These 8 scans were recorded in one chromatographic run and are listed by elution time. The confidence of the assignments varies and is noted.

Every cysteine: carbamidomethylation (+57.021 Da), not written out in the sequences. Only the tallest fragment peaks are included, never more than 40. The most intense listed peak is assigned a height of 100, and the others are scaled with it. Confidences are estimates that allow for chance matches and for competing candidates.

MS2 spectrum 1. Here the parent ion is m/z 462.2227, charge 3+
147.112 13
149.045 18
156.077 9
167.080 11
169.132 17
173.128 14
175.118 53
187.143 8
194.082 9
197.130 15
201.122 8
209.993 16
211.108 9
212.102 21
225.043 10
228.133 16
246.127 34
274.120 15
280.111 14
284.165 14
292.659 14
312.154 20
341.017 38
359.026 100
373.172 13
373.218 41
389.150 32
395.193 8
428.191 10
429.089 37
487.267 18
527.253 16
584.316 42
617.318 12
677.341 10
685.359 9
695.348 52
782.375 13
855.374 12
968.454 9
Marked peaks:
y1 +R	175.12
y3 +PT	373.22
y4 +N	487.27
y5 +P	584.32
y5++	292.66
y6 +T	685.36
b2 +CL	274.12
b3 +D	389.15
y7-H2O	782.38
a2	246.13
int DPV	312.15
Best match: CLDPVDTPNPTR
Conf.: confident, 99%
Precursor mass error: +0.7 ppm | Order taken from the database: C1-L2, P4-D6, P10-T11

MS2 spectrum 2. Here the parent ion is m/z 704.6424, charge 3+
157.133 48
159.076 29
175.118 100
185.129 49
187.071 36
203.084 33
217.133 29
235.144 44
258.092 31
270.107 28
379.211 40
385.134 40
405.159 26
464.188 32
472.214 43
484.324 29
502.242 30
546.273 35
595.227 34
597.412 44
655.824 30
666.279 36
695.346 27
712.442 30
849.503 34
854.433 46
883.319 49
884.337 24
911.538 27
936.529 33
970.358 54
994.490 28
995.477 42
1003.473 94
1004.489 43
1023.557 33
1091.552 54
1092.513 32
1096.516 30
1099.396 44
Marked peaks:
y1 +R	175.12
y3 +CE	464.19
y4 +M	595.23
y5 +A	666.28
y7 +GC	883.32
y8 +S	970.36
y9 +E	1099.40
b2 +AL	185.13
a2	157.13
Best match: ALASGGSALDAVESGCAMCER
Conf.: probable, 90%
Precursor mass error: -1.3 ppm | Order taken from the database: A1-L2, A3-V12, G15-C16, C19-E20

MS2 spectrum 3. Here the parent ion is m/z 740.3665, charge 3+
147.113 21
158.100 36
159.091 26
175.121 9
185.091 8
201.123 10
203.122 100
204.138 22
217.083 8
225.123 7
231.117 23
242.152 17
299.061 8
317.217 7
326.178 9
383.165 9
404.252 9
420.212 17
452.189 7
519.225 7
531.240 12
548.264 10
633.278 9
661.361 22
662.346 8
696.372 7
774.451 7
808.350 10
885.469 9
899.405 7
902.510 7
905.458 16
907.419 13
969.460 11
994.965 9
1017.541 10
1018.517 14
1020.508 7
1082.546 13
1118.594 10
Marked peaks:
y1 +K	147.11
y2 +G	204.14
y3 +I	317.22
y4 +S	404.25
y9	969.46
y10 +I	1082.55
b2 +MV	231.12
y9-CH4SO	905.46
b16-H2O++	899.41
a2	203.12
Best match: MVNGQEELHVISM(ox)ETTSIGK
Conf.: probable, 90%
Precursor mass error: +7.5 ppm | Order taken from the database: M1-V2, N3-V10, S12-T16

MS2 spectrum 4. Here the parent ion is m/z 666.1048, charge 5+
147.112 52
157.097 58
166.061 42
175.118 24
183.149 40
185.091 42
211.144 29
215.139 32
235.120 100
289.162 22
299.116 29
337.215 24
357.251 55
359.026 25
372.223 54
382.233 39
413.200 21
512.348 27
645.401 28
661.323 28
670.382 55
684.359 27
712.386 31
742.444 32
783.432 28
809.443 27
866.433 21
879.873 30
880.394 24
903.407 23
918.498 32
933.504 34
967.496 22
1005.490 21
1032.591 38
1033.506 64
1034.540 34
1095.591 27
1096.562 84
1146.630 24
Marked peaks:
y1 +R	175.12
y14++	879.87
b2 +GV	157.10
Best match: GVSADDEAKDDPGVLVHSCNFDHGLCGWIR
Conf.: possible, 60%
Probably mixed in: SPIDTFPTDPIK (2+), giving y1 147.11, b2 185.09, y3 357.25, b4 413.20, b6 661.32, y8 918.50

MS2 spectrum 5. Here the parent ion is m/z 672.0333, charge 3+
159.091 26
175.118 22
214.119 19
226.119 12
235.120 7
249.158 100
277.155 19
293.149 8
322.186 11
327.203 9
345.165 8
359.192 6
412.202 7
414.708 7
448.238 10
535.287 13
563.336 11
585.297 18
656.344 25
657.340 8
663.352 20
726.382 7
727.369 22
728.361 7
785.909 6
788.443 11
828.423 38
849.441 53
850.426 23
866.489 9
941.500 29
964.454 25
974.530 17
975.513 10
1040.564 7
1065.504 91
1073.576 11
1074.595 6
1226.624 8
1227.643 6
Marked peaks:
y1 +R	175.12
y8	1073.58
b7	828.42
b8 +L	941.50
Best match: QTLQEDLLRRFPDLNR
Conf.: possible, 60%

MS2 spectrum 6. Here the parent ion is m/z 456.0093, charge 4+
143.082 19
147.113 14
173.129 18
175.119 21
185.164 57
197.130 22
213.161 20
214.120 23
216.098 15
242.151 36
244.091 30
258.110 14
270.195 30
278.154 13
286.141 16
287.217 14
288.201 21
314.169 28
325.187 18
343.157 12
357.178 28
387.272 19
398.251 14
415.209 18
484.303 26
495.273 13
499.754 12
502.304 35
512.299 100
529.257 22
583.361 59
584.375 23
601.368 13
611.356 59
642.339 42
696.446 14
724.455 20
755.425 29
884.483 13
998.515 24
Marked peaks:
y1 +R	175.12
y2 +L	288.20
y5+++ +WHL	242.15
b2 +RL	270.20
b9	998.52
b11++ +VW	642.34
Best match: RLTNLSSPEVWHLLR
Conf.: possible, 55%

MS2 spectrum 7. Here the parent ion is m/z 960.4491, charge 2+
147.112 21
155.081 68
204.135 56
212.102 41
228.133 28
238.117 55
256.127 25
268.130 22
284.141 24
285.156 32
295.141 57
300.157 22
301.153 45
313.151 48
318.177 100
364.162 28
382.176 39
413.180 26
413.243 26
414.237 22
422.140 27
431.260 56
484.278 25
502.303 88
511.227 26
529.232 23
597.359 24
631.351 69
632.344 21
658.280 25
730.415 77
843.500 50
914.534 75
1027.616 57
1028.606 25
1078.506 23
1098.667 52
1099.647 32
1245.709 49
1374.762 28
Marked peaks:
y1 +K	147.11
b3 +(pyro)-QYM(ox)	422.14
Best match: (pyro)-QYM(ox)PWEAALSSLSYFK
Conf.: possible, 50%
Probably mixed in: GPGTSFEFALAIVEALNGK (2+), giving b2 155.08, y2 204.14, b3 212.10, b4 313.15, y3 318.18, y4 431.26, y7 730.42, y9 914.53, y10 1027.62, y13 1374.76

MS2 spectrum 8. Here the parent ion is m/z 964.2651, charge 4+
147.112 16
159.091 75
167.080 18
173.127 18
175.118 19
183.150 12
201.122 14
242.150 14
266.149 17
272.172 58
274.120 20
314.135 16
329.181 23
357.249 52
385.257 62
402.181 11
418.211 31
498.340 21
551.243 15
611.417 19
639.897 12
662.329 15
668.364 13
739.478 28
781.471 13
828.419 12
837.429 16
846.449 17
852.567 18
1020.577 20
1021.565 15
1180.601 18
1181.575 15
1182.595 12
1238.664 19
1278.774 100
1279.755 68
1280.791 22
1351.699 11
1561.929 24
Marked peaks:
y1 +R	175.12
y2 +P	272.17
y3 +L	385.26
y4 +L	498.34
y5 +L	611.42
y6 +Q	739.48
y7 +L	852.57
y11	1278.77
y11++	639.90
y14 +PSV	1561.93
y14++	781.47
b2 +LC	274.12
b5 +LQF	662.33
b7 +LA	846.45
int LQ	242.15
int PTD	314.14
int CLQ	402.18
int PTDLLQ	668.36
Imm-W	159.09
Best match: LCLQFLAWNFEALTQAEAWPSVPTDLLQLLLPR
Conf.: probable, 90%
Precursor mass error: +0.9 ppm | Order taken from the database: L1-C2, L3-F5, L6-A7, W8-W19, P20-V22, P23-L26

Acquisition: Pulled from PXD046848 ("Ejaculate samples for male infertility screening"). Species sampled: Homo sapiens. Sample details: material: seminal plasma; clinical group: healthy normozoospermic fertile. The sample was digested using trypsin. Instrument = Q Exactive HF.